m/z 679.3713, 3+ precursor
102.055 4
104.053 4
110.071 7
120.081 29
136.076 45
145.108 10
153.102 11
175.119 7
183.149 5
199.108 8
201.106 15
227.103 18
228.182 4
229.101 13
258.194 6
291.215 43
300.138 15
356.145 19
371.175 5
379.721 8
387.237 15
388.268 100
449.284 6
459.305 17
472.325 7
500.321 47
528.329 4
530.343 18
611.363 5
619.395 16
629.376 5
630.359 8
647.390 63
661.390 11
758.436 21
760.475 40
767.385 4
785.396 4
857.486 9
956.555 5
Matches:
1. [iTRAQ4plex]-LELFLPEEYPMAAPK[iTRAQ4plex] (high, 99%)
Chemical formula: C91[13C]6H150N18[15N]2O25S | Calculated mass: 2035.0944 Da | Precursor mass error: -1.1 ppm | Bond coverage: 11 of 14 | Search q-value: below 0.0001
Peak annotations:
y2: 388.268
b4: 647.390
b3: 500.321
immonium Y: 136.076
y1: 291.215
b5: 760.475
immonium F: 120.081
y6: 758.436
PEE internal: 356.145
y4: 530.343
PE internal: 227.103
y3: 459.305
a4: 619.395
PMA internal: 300.138
PM-CO internal: 201.106
b2: 387.237
PM internal: 229.101
y5: 661.390
whole tag: 145.108
PE-CO internal: 199.108
y6^2: 379.721
a3: 472.325
b1: 258.194
PMAA internal: 371.175
b4-H2O: 629.376
immonium E: 102.055
immonium M: 104.053

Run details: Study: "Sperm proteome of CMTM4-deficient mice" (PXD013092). The specimen is from Mus musculus. The sample: material: sperm; itraq mix: Cmtm4 knockout and wild type. Digestion was done with trypsin. Tandem mass spectra were obtained on Q Exactive.